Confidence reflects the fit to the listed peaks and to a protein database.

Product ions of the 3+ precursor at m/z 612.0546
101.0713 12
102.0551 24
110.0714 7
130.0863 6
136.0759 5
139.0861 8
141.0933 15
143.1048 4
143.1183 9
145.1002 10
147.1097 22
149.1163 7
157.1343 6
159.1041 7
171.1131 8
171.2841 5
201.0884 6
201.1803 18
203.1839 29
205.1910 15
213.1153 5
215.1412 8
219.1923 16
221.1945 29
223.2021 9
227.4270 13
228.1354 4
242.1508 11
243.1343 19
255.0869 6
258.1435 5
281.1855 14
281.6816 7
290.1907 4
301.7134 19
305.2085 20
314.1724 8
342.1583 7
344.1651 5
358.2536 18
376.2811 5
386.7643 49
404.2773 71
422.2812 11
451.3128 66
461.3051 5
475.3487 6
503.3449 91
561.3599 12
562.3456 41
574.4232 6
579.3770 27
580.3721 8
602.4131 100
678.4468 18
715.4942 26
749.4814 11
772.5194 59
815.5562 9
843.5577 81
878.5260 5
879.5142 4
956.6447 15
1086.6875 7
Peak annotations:
101.0713,imm(Q)
102.0551,imm(E)
143.1183,IG-28 internal
171.1131,IG internal
228.1354,VQ internal
242.1508,IGA internal
243.1343,LE internal
281.6816,y2-17(2+)
290.1907,y2(2+)
305.2085,intact tag
314.1724,ALE internal
376.2811,a1
404.2773,b1
451.3128,y1
475.3487,a2
503.3449,b2
561.3599,y2-18
562.3456,y2-17
574.4232,a3
579.3770,y2
602.4131,b3
678.4468,y3
715.4942,b4
749.4814,y4
772.5194,b5
815.5562,a6
843.5577,b6
878.5260,y5
956.6447,b7
Candidate sequences:
* [+304.2054]-VVVIGALEAVQK[+304.2054] (99%)
Modifications: an iTRAQ 8-plex tag on the N-terminus and an iTRAQ 8-plex tag on K12 | Molecular formula: C70[13C]14H148N20[15N]2O22 | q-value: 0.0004 | Source protein: Apolipoprotein B (APOB, A0A452EWI1) | Position in protein: 2129-2140 | Species: Capra hircus | Precursor neutral mass: 1833.142 Da | Order not shown by the fragments: none

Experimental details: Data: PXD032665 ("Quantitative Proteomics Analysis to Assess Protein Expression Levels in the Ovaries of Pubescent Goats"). organism=Capra hircus. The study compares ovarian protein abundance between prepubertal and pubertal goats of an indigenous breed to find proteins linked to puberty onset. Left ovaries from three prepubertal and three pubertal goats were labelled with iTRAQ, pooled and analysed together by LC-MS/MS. Conditions of this sample: strain: Anhui white goat; material: ovary; itraq mix: prepubertal and pubertal ovaries. Proteins were cut into peptides with trypsin. The mass spectrometer was Q Exactive HF.